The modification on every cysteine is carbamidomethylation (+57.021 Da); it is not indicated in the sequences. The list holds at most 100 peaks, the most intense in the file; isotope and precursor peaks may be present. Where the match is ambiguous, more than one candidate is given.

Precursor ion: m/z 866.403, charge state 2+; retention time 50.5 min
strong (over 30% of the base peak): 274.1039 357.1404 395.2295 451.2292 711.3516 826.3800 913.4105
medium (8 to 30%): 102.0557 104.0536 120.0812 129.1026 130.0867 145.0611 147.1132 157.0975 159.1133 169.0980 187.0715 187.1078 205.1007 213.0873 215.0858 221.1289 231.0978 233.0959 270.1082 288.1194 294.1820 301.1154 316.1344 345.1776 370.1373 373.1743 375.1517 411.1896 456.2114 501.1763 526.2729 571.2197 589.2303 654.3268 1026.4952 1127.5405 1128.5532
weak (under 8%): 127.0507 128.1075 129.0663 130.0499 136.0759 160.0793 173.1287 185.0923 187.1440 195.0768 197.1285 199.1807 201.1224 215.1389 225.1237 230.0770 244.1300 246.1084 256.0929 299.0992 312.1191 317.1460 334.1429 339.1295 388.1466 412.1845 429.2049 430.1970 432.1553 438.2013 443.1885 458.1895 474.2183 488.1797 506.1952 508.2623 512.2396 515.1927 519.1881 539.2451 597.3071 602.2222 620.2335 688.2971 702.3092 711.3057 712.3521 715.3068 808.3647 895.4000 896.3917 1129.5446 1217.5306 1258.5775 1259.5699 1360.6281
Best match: VSGETMTISN[Deamidated]GGAMTFK
Estimated probability: 99%
Other candidates: none found
Molecular formula: C72H118N18O27S2
From protein: Lipoprotein (HMPREF9195_01456, A0AA87NM63)
Protein positions: 96-112
Neutral mass: 1730.791 Da
Order not shown by the fragments: V1-S2
Interpreted peaks: y1+ (147.1132) | y2+ (294.1820) | y3+ (395.2295) | y4+ (526.2729) | y5+ (597.3071) | y6+ (654.3268) | y7+ (711.3516) | y8+ (826.3800) | y9+ (913.4105) | y10+ (1026.4952) | y11+ (1127.5405) | y12+ (1258.5775) | b2+ (187.1078) | b3+ (244.1300) | b4+ (373.1743) | b5+ (474.2183) | y1-H2O+ (129.1026) | y1-NH3+ (130.0867) | y4-H2O+ (508.2623) | y8-H2O+ (808.3647) | y9-H2O+ (895.4000) | y9-NH3+ (896.3917) | b2-H2O+ (169.0980) | b5-H2O+ (456.2114) | b7-H2O+ (688.2971) | a2+ (159.1133) | a4+ (345.1776) | int. SG-H2O (127.0507) | int. GA (129.0663) | int. SG (145.0611) | int. IS-CO (173.1287) | int. GE (187.0715) | int. TI-CO (187.1440) | int. TI-H2O (197.1285) | int. IS (201.1224) | int. TM-CO (205.1007) | int. ET-H2O (213.0873) | int. TM-H2O (215.0858) | int. TI (215.1389) | int. N[Deamidated]GG (230.0770) | int. ET (231.0978) | int. TM (233.0959) | int. SGE-H2O (256.0929) | int. GET-H2O (270.1082) | int. SGE (274.1039) | int. GET (288.1194) | int. N[Deamidated]GGA (301.1154) | int. TMT-H2O (316.1344) | int. TMT (334.1429) | int. SGET (375.1517) | imm. E (102.0557) | imm. M (104.0536) | imm. F (120.0812) | y7+ iso1 (712.3521) | y11+ iso1 (1128.5532) | y12+ iso1 (1259.5699)

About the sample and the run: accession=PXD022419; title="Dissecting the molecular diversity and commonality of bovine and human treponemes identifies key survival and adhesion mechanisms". Experimental condition: material: cell pellet. Peptides were generated by digestion with trypsin. MS used: Q Exactive.